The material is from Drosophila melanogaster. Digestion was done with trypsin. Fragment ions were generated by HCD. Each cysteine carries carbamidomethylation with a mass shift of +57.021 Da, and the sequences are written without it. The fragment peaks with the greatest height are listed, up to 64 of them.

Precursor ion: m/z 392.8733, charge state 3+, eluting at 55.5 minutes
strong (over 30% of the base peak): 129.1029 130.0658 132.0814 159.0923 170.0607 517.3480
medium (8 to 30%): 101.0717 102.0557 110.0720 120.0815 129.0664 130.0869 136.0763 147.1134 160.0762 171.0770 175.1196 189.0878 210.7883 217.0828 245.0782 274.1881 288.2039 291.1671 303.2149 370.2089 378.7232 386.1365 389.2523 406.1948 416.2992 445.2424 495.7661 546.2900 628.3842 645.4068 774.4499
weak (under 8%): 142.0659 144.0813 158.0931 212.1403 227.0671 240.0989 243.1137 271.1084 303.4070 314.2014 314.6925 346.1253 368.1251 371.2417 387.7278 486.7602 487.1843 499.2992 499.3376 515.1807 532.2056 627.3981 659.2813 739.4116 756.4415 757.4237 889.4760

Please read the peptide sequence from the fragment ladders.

The precursor has m/z 392.8733 and charge 3+, which gives a neutral mass of 1175.598 Da.

y series, C-terminal residue first, counted from water plus a proton (19.018):
y1 147.1134: +128.0956 = K
y2 303.2149: +156.1015 = R
y3 416.2992: +113.0843 = L/I
y4 517.3480: +101.0488 = T
y5 645.4068: +128.0588 = Q
y6 774.4499: +129.0431 = E
y7 889.4760: +115.0261 = D
The whole peptide (MH+) lies 287.13 above the last y ion, matching a gap (could be M + R, or T + W, in either order)

Result: [gap 287.13]DEQTLRK, incomplete where a mass is shown. Any L could be I.

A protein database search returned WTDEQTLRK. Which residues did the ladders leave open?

WT accounts for the 287.13 gap (calc. 287.127).
Its calculated mass is 1175.593 Da, and the precursor gives 1175.598.

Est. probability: 99%
Fragment ions: immonium Q at 101.0717 | immonium E at 102.0557 | y1-H2O at 129.1029 | y1-NH3 at 130.0869 | y1 at 147.1134 | immonium W at 159.0923 | y2 at 303.2149 | y5-H2O++ at 314.2014 | y5-NH3++ at 314.6925 | int. TDE at 346.1253 | int. TLR at 371.2417 | y6-H2O++ at 378.7232 | y6++ at 387.7278 | y3 at 416.2992 | y7++ at 445.2424 | y8-H2O++ at 486.7602 | y8++ at 495.7661 | int. QTLR at 499.2992 | y4-H2O at 499.3376 | y4 at 517.3480 | b4 at 532.2056 | y5-H2O at 627.3981 | y5-NH3 at 628.3842 | y5 at 645.4068 | y6-H2O at 756.4415 | y6-NH3 at 757.4237 | y6 at 774.4499 | y7 at 889.4760